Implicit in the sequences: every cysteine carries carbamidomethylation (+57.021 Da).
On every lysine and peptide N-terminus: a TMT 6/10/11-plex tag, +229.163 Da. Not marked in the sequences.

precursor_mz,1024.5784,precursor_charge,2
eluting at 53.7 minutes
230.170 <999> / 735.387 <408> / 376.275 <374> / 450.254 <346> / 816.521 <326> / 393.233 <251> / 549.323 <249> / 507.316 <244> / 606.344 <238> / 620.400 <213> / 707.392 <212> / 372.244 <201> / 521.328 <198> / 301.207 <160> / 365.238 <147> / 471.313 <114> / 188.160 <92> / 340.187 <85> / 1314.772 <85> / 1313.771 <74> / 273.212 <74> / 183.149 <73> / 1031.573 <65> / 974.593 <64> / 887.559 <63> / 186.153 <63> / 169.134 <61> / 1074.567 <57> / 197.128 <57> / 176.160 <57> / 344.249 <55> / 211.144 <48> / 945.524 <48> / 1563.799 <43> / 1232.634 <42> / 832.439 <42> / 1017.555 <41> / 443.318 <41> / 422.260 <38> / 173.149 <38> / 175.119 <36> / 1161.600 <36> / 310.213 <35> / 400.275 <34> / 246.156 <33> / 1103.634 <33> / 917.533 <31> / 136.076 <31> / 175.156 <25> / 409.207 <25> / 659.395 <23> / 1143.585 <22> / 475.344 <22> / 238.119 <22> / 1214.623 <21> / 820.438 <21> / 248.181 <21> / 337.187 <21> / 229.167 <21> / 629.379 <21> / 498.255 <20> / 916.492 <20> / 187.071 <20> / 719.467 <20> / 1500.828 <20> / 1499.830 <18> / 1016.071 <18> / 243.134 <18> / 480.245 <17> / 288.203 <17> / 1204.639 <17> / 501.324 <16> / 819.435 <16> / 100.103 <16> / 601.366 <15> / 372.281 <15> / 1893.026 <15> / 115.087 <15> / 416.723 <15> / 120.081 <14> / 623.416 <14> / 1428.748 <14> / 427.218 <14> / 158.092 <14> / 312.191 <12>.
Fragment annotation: y1 +K = 376.275, y2 +M = 507.316, y3 +L = 620.400, y4 +V = 719.467, y5 +P = 816.521, y6 +A = 887.559, y7 +S = 974.593, y8 +E = 1103.634, y10 +PL = 1313.771, y12 +GE = 1499.830, b1 +Y = 393.233, b2 +G = 450.254, b3 +V = 549.323, b4 +G = 606.344, b5 +E = 735.387, b6 +P = 832.439, b7 +L = 945.524, b8 +E = 1074.567, b9 +S = 1161.600, b10 +A = 1232.634, b12 +PV = 1428.748, b9-H2O = 1143.585, b10-H2O = 1214.623, a1 = 365.238, a2 = 422.260, a3 = 521.328, a5 = 707.392, a7 = 917.533, a10 = 1204.639, parent-NH3(2+) = 1016.071, int. PV-CO = 169.134, int. PL-CO = 183.149, int. GE = 187.071, int. PV = 197.128, int. PL = 211.144, int. LE = 243.134, int. PVL = 310.213, int. EPL = 340.187, int. PLES = 427.218, int. PLESA = 498.255, Imm-Y = 136.076, cleaved tag = 230.170, y10 iso1 = 1314.772, y12 iso1 = 1500.828
Proposed peptide: YGVGEPLESAPVLMK, very strong
Mods: only the fixed ones
Molecular formula: C88[13C]8H156N18[15N]2O26S
Theoretical neutral mass: 2047.1429 Da
Error: -0.3 ppm
Matched intensity: 77%
Protein: Titin (Ttn, A2ASS6)
Stretches of unproven order: none

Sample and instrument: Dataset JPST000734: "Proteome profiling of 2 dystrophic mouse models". The specimen is from Mus musculus. Sample conditions: strain: C57BL/6 background; material: tibialis anterior muscle; health: mixed: healthy and Duchenne muscular dystrophy models; multiplexed genotypes: wild type, mdx, mdx52 (3 mice each); fraction: IEF fraction 50. The protease here was trypsin. Recorded with HCD fragmentation (instrument: Q Exactive).